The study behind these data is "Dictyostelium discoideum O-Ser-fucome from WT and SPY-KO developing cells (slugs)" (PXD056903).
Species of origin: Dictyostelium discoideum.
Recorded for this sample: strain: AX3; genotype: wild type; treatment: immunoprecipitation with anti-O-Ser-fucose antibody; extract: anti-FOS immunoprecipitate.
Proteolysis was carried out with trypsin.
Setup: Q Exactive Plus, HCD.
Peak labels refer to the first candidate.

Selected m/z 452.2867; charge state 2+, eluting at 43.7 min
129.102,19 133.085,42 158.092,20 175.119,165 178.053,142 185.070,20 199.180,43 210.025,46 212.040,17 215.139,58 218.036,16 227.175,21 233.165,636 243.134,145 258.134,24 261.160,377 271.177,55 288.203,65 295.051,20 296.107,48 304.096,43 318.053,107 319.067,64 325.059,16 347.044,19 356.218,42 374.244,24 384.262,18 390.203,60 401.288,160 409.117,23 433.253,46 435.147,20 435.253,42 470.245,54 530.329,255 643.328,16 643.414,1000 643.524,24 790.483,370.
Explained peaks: y5 = 643.414 | a2 = 233.165 | b2 = 261.160 | y6 = 790.483 | y4 = 530.329 | y1 = 175.119 | y3 = 401.288 | int LE = 243.134 | y2 = 288.203 | int FLE = 390.203 | int LE-CO = 215.139 | y2-NH3 = 271.177 | int LI-CO = 199.180 | int LEL = 356.218 | b3 = 374.244 | int LI = 227.175 | y1-NH3 = 158.092 | y3-NH3 = 384.262
Possible identities:
* IFLELIR [99%]
Mods: none | Formula: C44H74N10O10 | Calculated monoisotopic mass: 902.5589 Da | Cleavages seen: 6 of 6 | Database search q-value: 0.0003 | Precursor neutral mass: 902.559 Da | Order not shown by the fragments: none